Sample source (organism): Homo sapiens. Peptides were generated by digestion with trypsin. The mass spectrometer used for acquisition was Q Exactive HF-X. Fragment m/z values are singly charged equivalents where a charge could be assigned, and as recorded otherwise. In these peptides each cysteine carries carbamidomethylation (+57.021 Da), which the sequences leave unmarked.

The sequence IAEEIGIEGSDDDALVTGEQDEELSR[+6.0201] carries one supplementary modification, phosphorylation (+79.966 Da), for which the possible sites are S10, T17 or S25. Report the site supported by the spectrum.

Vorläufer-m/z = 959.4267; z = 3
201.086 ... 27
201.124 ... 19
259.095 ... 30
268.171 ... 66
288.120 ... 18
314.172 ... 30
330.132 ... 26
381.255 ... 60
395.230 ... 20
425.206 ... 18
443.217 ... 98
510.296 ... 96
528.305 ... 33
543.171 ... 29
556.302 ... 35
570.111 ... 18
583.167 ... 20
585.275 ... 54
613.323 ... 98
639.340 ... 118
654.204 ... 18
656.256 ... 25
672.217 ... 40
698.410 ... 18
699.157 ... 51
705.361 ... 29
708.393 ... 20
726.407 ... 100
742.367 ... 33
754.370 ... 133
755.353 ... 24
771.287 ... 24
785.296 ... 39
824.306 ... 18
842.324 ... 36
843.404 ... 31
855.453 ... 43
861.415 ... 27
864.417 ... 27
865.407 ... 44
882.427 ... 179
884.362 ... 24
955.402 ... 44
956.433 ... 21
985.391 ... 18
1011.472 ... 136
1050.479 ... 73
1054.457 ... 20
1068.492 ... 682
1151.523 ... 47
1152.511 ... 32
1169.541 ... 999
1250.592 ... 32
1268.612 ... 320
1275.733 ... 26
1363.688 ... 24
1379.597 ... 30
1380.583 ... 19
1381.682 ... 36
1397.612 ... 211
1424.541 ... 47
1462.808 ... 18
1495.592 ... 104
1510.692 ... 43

The modified residue is S10: IAEEIGIEGS[+79.9663]DDDALVTGEQDEELSR[+6.0201]. For y10 at 1169.541, y11 at 1268.612 and b14 at 1495.592, S10 gives a match and placement on T17 gives none. Checked against y9 at 1068.492, y10 at 1169.541 and y11 at 1268.612: S10 fits, no fit for S25.

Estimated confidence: 99%
Matched peaks:
268.171,y2
381.255,y3
510.296,y4
639.340,y5
754.370,y6
882.427,y7
1011.472,y8
1068.492,y9
1169.541,y10
585.275,y10 2+
1268.612,y11
1381.682,y12
314.172,b3
443.217,b4
556.302,b5
613.323,b6
726.407,b7
855.453,b8
1424.541,b13
1495.592,b14
864.417,y7-H2O
865.407,y7-NH3
1050.479,y9-H2O
1151.523,y10-H2O
1152.511,y10-NH3
1250.592,y11-H2O
1363.688,y12-H2O
425.206,b4-H2O
708.393,b7-H2O
1397.612,b14-H3PO4
1510.692,b15-H3PO4
528.305,a5
698.410,a7
201.086,AE internal
201.124,VT internal
259.095,EE internal
288.120,TGE internal
330.132,AEE internal